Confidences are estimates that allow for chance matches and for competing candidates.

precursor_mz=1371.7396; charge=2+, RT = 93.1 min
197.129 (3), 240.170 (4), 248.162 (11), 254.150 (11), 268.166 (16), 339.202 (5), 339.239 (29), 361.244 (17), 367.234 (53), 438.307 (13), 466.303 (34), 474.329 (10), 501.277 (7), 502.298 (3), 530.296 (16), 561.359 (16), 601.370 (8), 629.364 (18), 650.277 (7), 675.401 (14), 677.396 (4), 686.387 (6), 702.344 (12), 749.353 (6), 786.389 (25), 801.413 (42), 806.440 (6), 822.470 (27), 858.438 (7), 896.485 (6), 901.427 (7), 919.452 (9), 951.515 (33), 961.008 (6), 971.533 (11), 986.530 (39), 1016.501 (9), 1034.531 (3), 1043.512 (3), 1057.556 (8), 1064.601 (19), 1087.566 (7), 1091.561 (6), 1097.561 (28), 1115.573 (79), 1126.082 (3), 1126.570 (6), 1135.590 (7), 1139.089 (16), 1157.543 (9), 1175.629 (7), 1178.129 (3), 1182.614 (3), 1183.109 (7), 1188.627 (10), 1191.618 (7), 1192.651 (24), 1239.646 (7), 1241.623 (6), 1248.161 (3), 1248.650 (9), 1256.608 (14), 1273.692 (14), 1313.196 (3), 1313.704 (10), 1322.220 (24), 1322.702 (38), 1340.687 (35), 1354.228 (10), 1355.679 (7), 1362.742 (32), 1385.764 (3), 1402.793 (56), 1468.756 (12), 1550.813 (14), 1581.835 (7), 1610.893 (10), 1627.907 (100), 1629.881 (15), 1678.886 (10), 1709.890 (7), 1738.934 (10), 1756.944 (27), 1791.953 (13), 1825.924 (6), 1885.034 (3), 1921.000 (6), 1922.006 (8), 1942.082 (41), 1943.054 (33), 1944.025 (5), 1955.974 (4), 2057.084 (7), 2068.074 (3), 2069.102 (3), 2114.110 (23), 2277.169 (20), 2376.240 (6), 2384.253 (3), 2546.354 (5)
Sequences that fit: {"VPGIVYGDGKEPQPIQIEFNSLLTK": "confident, 99%"}
Chemical formula: C126H200N30O38 | Calculated mass: 2741.4640 Da | Precursor error: +0.2 ppm | Intensity explained: 79% | Cleavages seen: 21 of 24 | From protein: Large ribosomal subunit protein bL25 (rplY, A1B9E9) | Position in protein: 30-54 | Measured neutral mass: 2741.465 Da | Residues whose order the peaks leave open: P12-Q13, P14-I15, T24-K25
Annotation:
  197.129 b2
  248.162 y2
  254.150 b3
  268.166 int(PGI)
  339.202 int(QPI)
  339.239 a4
  361.244 y3
  367.234 b4
  438.307 a5
  466.303 b5
  474.329 y4
  530.296 int(PGIVY)
  561.359 y5
  601.370 a6
  629.364 b6
  675.401 y6
  677.396 int(PQPIQI)
  686.387 b7
  801.413 b8
  822.470 y7
  858.438 b9
  896.485 b17²⁺
  951.515 y8
  961.008 b18²⁺
  971.533 y17²⁺
  986.530 b10
  1034.531 b19²⁺
  1057.556 y19²⁺
  1064.601 y9
  1091.561 b20²⁺
  1097.561 b11-H2O
  1115.573 b11
  1126.082 b21-H2O²⁺
  1126.570 b21-NH3²⁺
  1139.089 y20²⁺
  1175.629 y10-NH3
  1182.614 b22-H2O²⁺
  1183.109 b22-NH3²⁺
  1188.627 y21²⁺
  1191.618 b22²⁺
  1192.651 y10
  1239.646 b23-NH3²⁺
  1248.161 b23²⁺
  1273.692 y23²⁺
  1313.196 y24-H2O²⁺
  1313.704 y24-NH3²⁺
  1322.220 y24²⁺
  1340.687 b13
  1362.742 precursor-H2O²⁺
  1385.764 y12-NH3
  1402.793 y12
  1550.813 b15
  1610.893 y14-NH3
  1627.907 y14
  1678.886 b16
  1738.934 y15-H2O
  1756.944 y15
  1791.953 b17
  1885.034 y16
  1921.000 b18
  1922.006 b18+i
  1942.082 y17
  2057.084 y18
  2068.074 b19
  2114.110 y19
  2277.169 y20
  2376.240 y21
  2546.354 y23

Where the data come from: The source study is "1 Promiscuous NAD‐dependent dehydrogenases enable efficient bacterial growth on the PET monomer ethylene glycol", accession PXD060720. Sample species: Paracoccus denitrificans SD1. The sample: material: cells. Proteolysis was carried out with trypsin. Acquired on Orbitrap Exploris 480 with HCD.